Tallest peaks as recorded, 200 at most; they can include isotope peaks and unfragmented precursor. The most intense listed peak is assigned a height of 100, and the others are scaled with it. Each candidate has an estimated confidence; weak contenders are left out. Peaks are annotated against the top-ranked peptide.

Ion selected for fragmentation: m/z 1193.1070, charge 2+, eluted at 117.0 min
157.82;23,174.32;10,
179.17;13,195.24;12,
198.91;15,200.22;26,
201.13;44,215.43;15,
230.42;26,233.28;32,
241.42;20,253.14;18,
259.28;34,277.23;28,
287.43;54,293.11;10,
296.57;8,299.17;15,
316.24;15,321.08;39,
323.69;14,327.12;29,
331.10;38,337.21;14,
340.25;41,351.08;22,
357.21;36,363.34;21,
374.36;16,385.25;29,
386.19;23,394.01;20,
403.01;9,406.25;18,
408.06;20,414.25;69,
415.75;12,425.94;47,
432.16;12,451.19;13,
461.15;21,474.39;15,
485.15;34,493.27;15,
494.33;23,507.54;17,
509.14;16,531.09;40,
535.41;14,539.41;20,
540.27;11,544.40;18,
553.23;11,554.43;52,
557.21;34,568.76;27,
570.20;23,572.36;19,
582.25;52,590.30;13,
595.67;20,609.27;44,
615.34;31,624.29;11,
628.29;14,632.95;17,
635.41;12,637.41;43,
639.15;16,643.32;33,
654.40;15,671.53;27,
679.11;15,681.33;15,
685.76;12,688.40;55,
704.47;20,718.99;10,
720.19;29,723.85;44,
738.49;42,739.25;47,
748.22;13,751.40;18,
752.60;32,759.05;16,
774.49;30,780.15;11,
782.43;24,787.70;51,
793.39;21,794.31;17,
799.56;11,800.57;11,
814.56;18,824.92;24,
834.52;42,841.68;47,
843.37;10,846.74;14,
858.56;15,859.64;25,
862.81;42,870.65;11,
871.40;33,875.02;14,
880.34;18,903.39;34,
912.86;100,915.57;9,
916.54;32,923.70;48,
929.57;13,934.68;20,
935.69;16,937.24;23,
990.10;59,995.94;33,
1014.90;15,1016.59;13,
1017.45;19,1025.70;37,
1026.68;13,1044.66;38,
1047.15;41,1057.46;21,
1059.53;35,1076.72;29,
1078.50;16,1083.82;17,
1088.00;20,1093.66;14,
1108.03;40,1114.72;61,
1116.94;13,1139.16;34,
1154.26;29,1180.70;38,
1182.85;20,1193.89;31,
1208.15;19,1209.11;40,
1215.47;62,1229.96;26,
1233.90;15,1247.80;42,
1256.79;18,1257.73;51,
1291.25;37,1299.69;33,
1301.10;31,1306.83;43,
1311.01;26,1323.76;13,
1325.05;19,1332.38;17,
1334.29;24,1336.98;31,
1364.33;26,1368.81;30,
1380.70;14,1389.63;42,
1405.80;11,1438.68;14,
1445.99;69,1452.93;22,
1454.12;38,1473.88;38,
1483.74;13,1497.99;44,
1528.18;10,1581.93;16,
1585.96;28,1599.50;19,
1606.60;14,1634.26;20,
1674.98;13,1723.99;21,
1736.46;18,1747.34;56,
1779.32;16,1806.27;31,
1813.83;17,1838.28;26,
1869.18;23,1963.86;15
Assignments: -
Likeliest peptide: unassigned
Neutral mass: 2384.199 Da

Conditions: The protein sample was treated with trypsin for digestion. The method of fragmentation was HCD. Fragment tolerance: 0.5 m/z.